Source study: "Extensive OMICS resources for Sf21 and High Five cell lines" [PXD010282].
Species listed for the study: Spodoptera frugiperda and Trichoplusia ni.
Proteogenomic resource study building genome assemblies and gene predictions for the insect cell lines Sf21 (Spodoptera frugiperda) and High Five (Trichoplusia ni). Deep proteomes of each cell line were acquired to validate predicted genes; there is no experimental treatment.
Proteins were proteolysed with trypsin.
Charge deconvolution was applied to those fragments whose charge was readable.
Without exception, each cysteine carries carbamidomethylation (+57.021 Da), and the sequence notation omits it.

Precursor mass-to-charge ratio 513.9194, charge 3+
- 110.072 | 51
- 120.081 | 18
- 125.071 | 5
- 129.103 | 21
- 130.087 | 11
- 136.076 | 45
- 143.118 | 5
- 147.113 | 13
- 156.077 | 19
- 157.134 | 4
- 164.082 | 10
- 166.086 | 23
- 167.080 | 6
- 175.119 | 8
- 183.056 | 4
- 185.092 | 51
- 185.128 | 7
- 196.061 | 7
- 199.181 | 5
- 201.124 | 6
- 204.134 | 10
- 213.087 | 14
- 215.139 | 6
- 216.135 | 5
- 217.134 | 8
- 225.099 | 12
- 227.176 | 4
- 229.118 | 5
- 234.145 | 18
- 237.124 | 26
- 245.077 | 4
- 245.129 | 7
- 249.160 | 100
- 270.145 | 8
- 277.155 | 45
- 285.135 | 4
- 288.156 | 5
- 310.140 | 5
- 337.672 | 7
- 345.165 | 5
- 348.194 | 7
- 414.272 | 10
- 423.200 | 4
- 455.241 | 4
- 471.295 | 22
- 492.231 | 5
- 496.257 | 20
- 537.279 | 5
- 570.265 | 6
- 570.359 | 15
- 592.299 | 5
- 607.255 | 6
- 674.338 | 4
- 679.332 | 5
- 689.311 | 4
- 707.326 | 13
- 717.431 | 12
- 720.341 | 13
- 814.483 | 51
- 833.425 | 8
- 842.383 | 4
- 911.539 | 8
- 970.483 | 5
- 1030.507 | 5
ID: N[Deamidated]HGIFHLLDEESK (high)
Mods: deamidation on N1; Monoisotopic mass: 1538.7365 Da; Precursor error: -0.1 ppm; Share of listed intensity explained: 27%; Bonds covered: 8 of 12; Precursor neutral mass: 1538.736 Da
Peak labels:
- imm. H, 110.072
- imm. F, 120.081
- y1-H2O, 129.103
- y1-NH3, 130.087
- y1, 147.113
- y2-H2O, 216.135
- a2, 225.099
- y2, 234.145
- b6-H2O^2, 345.165
- b4, 423.200
- HGIF internal, 455.241
- y4, 492.231
- b5, 570.265
- y5, 607.255
- a6, 679.332
- b6-H2O, 689.311
- b6, 707.326
- y6, 720.341
- y7, 833.425
- y8, 970.483
- b9-H2O, 1030.507